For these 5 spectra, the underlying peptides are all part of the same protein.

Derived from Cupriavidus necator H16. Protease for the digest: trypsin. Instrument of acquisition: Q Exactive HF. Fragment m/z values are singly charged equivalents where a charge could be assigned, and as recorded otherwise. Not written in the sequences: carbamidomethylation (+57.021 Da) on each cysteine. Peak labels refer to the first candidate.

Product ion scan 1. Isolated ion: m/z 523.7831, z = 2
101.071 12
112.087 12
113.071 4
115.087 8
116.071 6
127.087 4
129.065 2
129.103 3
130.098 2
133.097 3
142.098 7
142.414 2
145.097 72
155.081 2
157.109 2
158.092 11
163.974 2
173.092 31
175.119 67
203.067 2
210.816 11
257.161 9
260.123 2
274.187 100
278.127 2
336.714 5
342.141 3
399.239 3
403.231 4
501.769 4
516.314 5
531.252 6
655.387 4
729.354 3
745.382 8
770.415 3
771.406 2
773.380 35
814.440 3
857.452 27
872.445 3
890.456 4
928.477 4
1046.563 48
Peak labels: y1 175.119, y2 274.187, y3 403.231, y4 516.314, y5 2+ 336.714, b2 173.092, b3 260.123, b5 531.252, b7 773.380, b8 872.445, y1-H2O 157.109, y1-NH3 158.092, y2-NH3 257.161, y5-NH3 655.387, y6-NH3 770.415, y7-NH3 857.452, y8-NH3 928.477, b2-H2O 155.081, a2 145.097, a7 745.382, precursor 1046.563, internal SD 203.067, internal RIE 399.239, immonium R-NH3 112.087
Potential peptides:
* TASDRIEVR	very high, 99%

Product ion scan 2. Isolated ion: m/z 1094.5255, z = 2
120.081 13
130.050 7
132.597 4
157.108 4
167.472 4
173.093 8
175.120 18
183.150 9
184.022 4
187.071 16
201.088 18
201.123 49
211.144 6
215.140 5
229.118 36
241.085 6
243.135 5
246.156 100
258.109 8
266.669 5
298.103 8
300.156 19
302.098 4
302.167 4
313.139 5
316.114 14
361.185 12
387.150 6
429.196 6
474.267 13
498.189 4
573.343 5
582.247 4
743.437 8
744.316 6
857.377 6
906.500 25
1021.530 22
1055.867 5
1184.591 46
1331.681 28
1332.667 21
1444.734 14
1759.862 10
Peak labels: y1 175.120, y2 246.156, y3 361.185, y4 474.267, y5 573.343, y7 743.437, y8 906.500, y9 1021.530, y10 1184.591, y11 1331.681, y12 1444.734, y15 1759.862, b2 229.118, b3 300.156, b4 429.196, b7 744.316, b8 857.377, y1-H2O 157.108, a2 201.123, internal AE-CO 173.093, internal EG 187.071, internal AE 201.088, internal EL-CO 215.140, internal EL 243.135, internal AEG 258.109, internal EGE-H2O 298.103, internal EGE 316.114, internal AEGE 387.150, immonium F 120.081
Potential peptides:
* DIAEGEELFYDYGLVIDAR	very high, 99%

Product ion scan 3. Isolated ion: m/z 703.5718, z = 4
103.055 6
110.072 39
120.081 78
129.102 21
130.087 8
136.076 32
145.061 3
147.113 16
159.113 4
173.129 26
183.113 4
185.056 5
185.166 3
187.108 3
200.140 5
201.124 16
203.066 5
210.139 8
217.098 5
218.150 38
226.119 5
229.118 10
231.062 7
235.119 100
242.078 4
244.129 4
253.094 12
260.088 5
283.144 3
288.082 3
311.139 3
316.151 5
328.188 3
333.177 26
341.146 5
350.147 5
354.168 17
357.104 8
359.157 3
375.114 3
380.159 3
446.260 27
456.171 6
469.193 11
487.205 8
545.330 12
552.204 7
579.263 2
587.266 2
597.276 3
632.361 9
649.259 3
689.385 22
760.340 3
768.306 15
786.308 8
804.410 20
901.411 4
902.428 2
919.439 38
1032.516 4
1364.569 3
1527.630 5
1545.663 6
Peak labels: y1 147.113, y2 218.150, y3 333.177, y4 446.260, y5 545.330, y6 632.361, y7 689.385, y8 804.410, y9 919.439, y10 1032.516, b2 235.119, b4 487.205, b7 786.308, b13 1545.663, y1-H2O 129.102, y1-NH3 130.087, y2-H2O 200.140, y2-NH3 201.124, y3-NH3 316.151, b3-H2O 354.168, b4-H2O 469.193, b7-H2O 768.306, b12-H2O 1364.569, b13-H2O 1527.630, internal GS 145.061, internal SV-CO 159.113, internal SD-H2O 185.056, internal SV 187.108, internal SD 203.066, internal GSV-H2O 226.119, internal LD 229.118, internal DD 231.062, internal DGS-H2O 242.078, internal GSV 244.129, internal HD 253.094, internal DGS 260.088, internal FY-CO 283.144, internal DDG 288.082, internal FY 311.139, internal VID 328.188, internal PHD 350.147, internal DGSV 359.157, internal DDGS 375.114, internal PNHTF 597.276, internal PHDPSD 649.259, internal PNHTFY 760.340, immonium H 110.072, immonium F 120.081, immonium Y 136.076
Potential peptides:
* HPHDPSDPNHTFYFSLDDGSVIDAK	very high, 99%

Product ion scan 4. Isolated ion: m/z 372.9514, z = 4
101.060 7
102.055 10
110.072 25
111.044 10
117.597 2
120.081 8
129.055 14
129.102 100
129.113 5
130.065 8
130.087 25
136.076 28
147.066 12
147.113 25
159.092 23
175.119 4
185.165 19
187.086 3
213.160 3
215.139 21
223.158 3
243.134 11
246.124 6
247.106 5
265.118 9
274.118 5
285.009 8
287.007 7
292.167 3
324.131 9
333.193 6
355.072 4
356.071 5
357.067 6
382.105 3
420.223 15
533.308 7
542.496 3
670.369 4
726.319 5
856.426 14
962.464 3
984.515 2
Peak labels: y1 147.113, y2 333.193, y3 420.223, y4 533.308, y5 670.369, y7 856.426, y8 984.515, b2 213.160, y1-H2O 129.102, y1-NH3 130.087, a2 185.165, internal GEH 324.131, immonium E 102.055, immonium H 110.072, immonium Y 136.076, immonium W 159.092
Potential peptides:
* VIEYKGEHISWK	very high, 99%

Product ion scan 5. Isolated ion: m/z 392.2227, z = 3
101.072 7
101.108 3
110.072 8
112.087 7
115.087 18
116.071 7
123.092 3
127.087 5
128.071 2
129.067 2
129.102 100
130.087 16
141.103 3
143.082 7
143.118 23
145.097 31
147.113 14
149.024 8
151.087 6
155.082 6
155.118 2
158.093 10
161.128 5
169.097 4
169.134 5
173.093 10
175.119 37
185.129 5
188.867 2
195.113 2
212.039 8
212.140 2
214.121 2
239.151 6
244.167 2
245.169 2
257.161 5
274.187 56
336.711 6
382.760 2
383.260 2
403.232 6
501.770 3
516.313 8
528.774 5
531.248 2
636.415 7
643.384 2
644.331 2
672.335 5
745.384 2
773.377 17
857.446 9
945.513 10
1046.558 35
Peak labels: y1 175.119, y2 274.187, y3 403.232, y4 516.313, y5 2+ 336.711, y8 945.513, y9 1046.558, y1-NH3 158.093, y2-NH3 257.161, y7-NH3 857.446, b2-H2O 212.140, a1 101.108, immonium R-NH3 112.087
Potential peptides:
* KTASDRIEVR	very high, 99%

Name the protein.
Putative methyltransferase (H16_A3682, Q0K5I2).

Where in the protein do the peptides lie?
KTASDRIEVR (16-25), TASDRIEVR (17-25), VIEYKGEHISWK (46-57), HPHDPSDPNHTFYFSLDDGSVIDAK (63-87), DIAEGEELFYDYGLVIDAR (120-138).

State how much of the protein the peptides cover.
covered=66; length=171 residues; coverage=39%